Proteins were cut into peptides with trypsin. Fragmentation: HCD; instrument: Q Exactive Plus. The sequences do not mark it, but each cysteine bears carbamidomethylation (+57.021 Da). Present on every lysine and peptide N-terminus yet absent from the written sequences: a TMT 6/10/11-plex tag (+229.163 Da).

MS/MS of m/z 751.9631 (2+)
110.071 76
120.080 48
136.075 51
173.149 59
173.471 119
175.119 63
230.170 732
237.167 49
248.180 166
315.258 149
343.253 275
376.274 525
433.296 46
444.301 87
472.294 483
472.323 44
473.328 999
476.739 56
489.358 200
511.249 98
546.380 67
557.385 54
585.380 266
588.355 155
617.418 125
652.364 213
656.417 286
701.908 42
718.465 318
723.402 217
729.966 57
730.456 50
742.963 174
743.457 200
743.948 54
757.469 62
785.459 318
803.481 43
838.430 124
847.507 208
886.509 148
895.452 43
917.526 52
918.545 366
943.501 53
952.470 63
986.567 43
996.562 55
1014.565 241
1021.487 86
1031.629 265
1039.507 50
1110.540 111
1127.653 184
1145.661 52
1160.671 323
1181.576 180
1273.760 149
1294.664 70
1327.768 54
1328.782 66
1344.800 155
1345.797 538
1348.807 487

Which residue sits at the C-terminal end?
Residue: lysine (K).

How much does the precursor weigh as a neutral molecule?
From (m/z − 1.00728) × 2 we get 1501.912 Da.

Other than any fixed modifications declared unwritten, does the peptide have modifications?
No, nothing to report.

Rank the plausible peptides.
LELAETQLK
Confidence: high, 99%
Not ruled out: none in contention

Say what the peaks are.
376.274 y1, 489.358 y2, 617.418 y3, 718.465 y4, 847.507 y5, 918.545 y6, 1031.629 y7, 1160.671 y8, 343.253 b1, 472.294 b2, 585.380 b3, 656.417 b4, 785.459 b5, 886.509 b6, 1014.565 b7, 1127.653 b8, 996.562 b7-H2O, 315.258 a1, 444.301 a2, 557.385 a3, 757.469 a5, 986.567 a7, 742.963 precursor-H2O++, 230.170 intact tag

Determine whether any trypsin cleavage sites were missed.
None were missed.

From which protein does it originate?
Uncharacterized protein (CTHT_0063810, G0SEH9, Chaetomium thermophilum), residues 255 to 263.

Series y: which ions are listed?
y1, y2, y3, y4, y5, y6, y7 and y8.

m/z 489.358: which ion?
The ion y2 gives the peak at m/z 489.358; it corresponds to the last 2 residues (LK), charge 1+.